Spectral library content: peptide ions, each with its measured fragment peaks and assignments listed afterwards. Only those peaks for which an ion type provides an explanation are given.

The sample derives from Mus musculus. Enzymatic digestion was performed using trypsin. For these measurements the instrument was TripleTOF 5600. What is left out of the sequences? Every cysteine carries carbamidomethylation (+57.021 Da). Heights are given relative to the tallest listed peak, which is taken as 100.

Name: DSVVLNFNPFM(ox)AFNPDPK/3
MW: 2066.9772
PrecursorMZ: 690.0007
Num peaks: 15
244.165 100 y2
284.124 44 b3-H2O
302.137 56 b3
327.133 25 int(NPD)
401.199 62 b4
514.292 70 b5
515.286 13 b5 isotope
570.291 25 y5
788.403 25 y7
871.437 39 b8-H2O
935.416 20 y8
1018.495 20 y9-CH4SO
1082.517 19 y9
1115.565 12 b10-H2O
1179.577 12 y10
Posterior probability: 0.99

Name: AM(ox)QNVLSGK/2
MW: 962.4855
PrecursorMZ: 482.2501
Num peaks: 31
101.071 4 immonium Q
129.101 10 y1-H2O
130.086 8 y1-NH3
147.112 7 y1
155.080 8 b2-CH4SO
186.123 6 y2-H2O
204.135 15 y2
214.120 7 int(NV)
219.080 26 b2
243.108 22 int(QN)
273.158 6 y3-H2O
276.099 6 int(M(ox)Q)
283.144 13 b3-CH4SO
291.167 100 y3
327.202 5 int(NVL)
342.177 20 int(QNV)
347.137 5 b3
397.186 10 b4-CH4SO
404.252 55 y4
461.182 7 b4
496.255 10 b5-CH4SO
503.320 16 y5
532.255 5 a5
560.250 9 b5
600.335 4 y6-NH3
609.343 4 b6-CH4SO
617.360 34 y6
673.329 5 b6
727.417 7 y7-H2O
745.430 77 y7
963.491 8 prec
Posterior probability: 0.99